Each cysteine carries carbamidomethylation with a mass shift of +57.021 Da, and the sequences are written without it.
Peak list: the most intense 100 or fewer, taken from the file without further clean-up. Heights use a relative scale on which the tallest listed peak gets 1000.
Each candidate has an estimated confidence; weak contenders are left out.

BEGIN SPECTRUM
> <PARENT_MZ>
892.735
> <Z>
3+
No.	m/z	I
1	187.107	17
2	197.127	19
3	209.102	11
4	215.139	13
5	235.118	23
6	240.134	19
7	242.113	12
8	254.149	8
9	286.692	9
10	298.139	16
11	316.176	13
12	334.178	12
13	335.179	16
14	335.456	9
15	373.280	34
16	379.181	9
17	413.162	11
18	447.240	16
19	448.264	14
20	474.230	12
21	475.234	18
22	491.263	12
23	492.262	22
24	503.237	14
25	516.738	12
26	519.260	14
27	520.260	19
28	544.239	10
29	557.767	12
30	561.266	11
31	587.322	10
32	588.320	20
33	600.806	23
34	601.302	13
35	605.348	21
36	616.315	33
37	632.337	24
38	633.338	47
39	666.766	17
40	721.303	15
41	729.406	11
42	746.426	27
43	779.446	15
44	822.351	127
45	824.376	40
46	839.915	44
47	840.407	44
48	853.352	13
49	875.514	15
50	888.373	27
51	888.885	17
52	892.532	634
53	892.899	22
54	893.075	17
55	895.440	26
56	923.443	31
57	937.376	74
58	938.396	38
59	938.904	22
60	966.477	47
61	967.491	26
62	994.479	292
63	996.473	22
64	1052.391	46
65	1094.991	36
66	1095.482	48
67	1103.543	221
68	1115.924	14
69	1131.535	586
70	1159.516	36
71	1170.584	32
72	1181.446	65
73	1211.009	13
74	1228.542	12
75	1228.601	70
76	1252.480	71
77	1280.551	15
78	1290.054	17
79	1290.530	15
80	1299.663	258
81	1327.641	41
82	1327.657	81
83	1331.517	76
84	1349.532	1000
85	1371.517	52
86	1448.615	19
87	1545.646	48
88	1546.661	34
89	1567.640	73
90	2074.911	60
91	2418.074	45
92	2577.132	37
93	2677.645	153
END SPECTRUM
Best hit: unidentified
Measured neutral mass: 2675.183 Da

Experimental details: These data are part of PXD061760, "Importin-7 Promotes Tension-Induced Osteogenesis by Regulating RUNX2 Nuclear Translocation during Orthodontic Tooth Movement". Sample: Rattus norvegicus. For digestion, trypsin was used. Measurements were performed with Q Exactive as the instrument. These are deconvoluted peaks, so an ion of higher charge, the precursor included, can appear at its 1+ m/z.